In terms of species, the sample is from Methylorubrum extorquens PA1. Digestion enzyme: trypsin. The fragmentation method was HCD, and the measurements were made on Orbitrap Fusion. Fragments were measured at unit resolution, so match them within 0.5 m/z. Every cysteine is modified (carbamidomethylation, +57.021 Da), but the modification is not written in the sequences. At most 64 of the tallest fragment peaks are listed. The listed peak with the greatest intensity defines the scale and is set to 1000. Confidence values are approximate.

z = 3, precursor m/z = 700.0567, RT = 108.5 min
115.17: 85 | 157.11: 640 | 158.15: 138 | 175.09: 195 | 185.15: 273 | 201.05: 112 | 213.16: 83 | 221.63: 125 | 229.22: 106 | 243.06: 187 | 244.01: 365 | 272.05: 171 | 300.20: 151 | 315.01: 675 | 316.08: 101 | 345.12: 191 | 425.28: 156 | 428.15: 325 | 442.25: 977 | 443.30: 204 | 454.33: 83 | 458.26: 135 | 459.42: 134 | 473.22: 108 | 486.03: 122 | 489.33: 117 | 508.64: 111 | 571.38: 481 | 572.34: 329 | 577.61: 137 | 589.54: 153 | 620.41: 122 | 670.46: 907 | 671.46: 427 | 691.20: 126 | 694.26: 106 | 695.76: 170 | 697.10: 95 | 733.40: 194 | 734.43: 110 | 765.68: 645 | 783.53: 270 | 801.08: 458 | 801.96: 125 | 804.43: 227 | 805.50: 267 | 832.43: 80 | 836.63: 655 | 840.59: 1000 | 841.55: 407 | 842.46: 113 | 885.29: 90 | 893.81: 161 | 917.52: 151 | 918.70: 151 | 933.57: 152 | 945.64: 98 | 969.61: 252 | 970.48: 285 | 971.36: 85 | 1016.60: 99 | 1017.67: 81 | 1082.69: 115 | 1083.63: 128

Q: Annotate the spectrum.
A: 157.11: y(1)-H2O or a(2), 175.09: y(1), 185.15: b(2), 229.22: y(2)-NH3, 425.28: y(4)-NH3, 442.25: y(4), 443.30: y(4) isotope, 458.26: b(5), 571.38: y(5), 670.46: y(6), 671.46: y(6) isotope, 694.26: precursor-H2O^3+, 733.40: b(8), 734.43: b(8) isotope, 783.53: y(7), 804.43: b(9), 840.59: y(8), 841.55: y(8) isotope, 917.52: b(10), 969.61: y(9), 1016.60: b(11), 1017.67: b(11) isotope, 1082.69: y(10)

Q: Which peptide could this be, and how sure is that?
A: {"AISDAGAFAIVLEGIVEPVAR": "99%"}

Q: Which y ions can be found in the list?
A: y1, y4, y5, y6, y7, y8, y9 and y10.

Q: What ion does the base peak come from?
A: The signal at m/z 840.59 corresponds to y(8), namely the last 8 residues (GIVEPVAR), charge 1+.

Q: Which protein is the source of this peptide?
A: 3-methyl-2-oxobutanoate hydroxymethyltransferase (panB, A9W3L5), residues 176 to 196.

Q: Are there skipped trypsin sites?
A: No missed cleavages.